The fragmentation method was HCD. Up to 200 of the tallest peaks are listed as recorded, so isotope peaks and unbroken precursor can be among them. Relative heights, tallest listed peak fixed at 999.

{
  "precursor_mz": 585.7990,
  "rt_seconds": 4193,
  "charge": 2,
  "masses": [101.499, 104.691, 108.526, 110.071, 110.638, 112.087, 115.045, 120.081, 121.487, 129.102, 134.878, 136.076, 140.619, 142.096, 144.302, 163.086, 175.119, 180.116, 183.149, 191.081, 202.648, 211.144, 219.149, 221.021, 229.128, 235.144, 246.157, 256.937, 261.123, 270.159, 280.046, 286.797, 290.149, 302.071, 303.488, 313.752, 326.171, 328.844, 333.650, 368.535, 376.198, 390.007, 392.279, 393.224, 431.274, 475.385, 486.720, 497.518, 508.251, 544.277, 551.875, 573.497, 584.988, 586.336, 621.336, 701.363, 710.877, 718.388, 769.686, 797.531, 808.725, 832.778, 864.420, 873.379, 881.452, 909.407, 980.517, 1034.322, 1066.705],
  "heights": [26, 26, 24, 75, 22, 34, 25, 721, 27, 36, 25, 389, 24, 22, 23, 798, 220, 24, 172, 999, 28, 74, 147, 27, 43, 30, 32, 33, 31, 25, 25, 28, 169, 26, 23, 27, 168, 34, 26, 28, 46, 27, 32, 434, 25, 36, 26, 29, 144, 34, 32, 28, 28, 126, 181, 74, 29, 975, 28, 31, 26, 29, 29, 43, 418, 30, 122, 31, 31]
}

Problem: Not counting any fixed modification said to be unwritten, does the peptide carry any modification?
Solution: Yes. The peptide carries the following: carbamylation on the N-terminus.

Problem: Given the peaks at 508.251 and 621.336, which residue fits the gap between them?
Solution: Gap of 113.085 observed, consistent with residue mass 113.084 for leucine or isoleucine (L/I).

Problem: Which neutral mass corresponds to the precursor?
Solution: 1169.583 Da, calculated as (m/z − 1.00728) × 2.

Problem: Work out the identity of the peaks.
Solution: 112.087 [imm. R-NH3]; 120.081 [imm. F]; 136.076 [imm. Y]; 163.086 [a1]; 175.119 [y1]; 183.149 [internal PL-CO]; 191.081 [b1]; 211.144 [internal PL]; 229.128 [y2-NH3]; 246.157 [y2]; 261.123 [internal YP]; 290.149 [b2]; 326.171 [internal PLD]; 376.198 [y3-NH3]; 393.224 [y3]; 508.251 [y4]; 544.277 [internal PLDFA]; 621.336 [y5]; 701.363 [y6-NH3]; 718.388 [y6]; 864.420 [y7-NH3]; 881.452 [y7]; 980.517 [y8]

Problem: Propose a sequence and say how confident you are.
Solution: [Carbamyl]-FVYPLDFAR
Conf.: 0.99

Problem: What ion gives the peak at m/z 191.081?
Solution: m/z 191.081 is assigned as b1, that is, the first residue (F), charge 1+.